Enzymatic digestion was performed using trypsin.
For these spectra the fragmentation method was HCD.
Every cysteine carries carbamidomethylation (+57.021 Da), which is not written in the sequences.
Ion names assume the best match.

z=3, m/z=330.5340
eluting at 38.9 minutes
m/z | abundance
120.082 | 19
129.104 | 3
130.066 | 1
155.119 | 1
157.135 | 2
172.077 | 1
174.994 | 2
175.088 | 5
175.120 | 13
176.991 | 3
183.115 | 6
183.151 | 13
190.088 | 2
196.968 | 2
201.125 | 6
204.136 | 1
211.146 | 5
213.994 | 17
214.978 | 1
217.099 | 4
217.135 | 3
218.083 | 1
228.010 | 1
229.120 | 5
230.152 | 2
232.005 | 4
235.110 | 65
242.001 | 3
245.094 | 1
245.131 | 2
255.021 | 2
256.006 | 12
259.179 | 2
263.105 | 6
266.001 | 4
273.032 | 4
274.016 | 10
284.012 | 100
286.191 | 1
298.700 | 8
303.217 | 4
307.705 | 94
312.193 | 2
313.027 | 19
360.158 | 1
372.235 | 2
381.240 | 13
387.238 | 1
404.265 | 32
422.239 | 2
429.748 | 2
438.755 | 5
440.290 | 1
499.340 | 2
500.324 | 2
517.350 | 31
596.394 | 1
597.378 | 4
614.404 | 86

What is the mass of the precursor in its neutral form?
Subtract 1.00728 from the m/z and multiply the result by 3: 988.580 Da.

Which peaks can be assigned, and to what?
y1 (175.120); y2 (303.217); y3 (404.265); y4 (517.350); y4^2 (259.179); y5 (614.404); y5^2 (307.705); y6^2 (381.240); y7^2 (438.755); b2 (229.120); y2-NH3 (286.191); y3-NH3 (387.238); y4-H2O (499.340); y4-NH3 (500.324); y5-H2O (596.394); y5-NH3 (597.378); y5-H2O^2 (298.700); y6-H2O^2 (372.235); y7-H2O^2 (429.748); a2 (201.125); int. PL-CO (183.151); int. PL (211.146); int. FP-CO (217.135); int. TK (230.152); int. DF-CO (235.110); int. FP (245.131); int. DF (263.105); int. PLT (312.193); int. DFP (360.158); int. PLTK (440.290); immonium F (120.082)

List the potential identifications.
LDFPLTKR
P(correct): 0.99
Other contenders: nothing close

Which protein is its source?
BTB/POZ domain-containing protein 6 (BTBD6, Q96KE9), residues 376 to 383.